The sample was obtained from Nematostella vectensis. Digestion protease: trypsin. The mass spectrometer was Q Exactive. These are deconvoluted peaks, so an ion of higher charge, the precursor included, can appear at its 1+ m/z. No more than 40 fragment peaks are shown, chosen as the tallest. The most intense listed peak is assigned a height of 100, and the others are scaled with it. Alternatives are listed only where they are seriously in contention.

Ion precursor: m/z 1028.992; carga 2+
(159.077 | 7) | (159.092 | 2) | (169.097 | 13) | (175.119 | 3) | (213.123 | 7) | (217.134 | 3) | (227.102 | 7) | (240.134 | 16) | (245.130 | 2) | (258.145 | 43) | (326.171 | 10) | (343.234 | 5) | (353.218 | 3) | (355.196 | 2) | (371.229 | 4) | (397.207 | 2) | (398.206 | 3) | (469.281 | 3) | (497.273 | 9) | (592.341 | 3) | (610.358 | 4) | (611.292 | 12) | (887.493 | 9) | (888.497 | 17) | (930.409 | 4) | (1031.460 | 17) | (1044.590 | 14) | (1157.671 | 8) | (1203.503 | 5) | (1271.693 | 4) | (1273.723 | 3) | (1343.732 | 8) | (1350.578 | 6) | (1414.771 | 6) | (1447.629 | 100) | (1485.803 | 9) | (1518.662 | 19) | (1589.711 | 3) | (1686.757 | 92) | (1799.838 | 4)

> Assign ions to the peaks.
159.077 is b2, 169.097 is int PA, 175.119 is y1, 217.134 is int PF-CO, 240.134 is b3-H2O, 245.130 is int PF, 258.145 is b3, 343.234 is a4, 353.218 is b4-H2O, 371.229 is b4, 592.341 is b7-H2O, 610.358 is b7, 611.292 is y4, 930.409 is y7, 1031.460 is y8, 1203.503 is y10, 1350.578 is y11, 1447.629 is y12, 1518.662 is y13, 1589.711 is y14, 1686.757 is y15, 1799.838 is y16

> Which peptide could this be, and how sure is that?
1) TGVIPAAPFGDTGFDC[Carbamidomethyl]YLR: 99%

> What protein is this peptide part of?
Beta-galactosidase (NEMVEDRAFT_v1g167821, A7S8R3), residues 546 to 564.

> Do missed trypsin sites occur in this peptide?
No.

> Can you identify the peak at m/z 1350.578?
The peak at m/z 1350.578 comes from y11, that is, the last 11 residues (FGDTGFDCYLR), charge 1+.

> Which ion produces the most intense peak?
At m/z 1447.629: y12, corresponding to the last 12 residues (PFGDTGFDCYLR), charge 1+.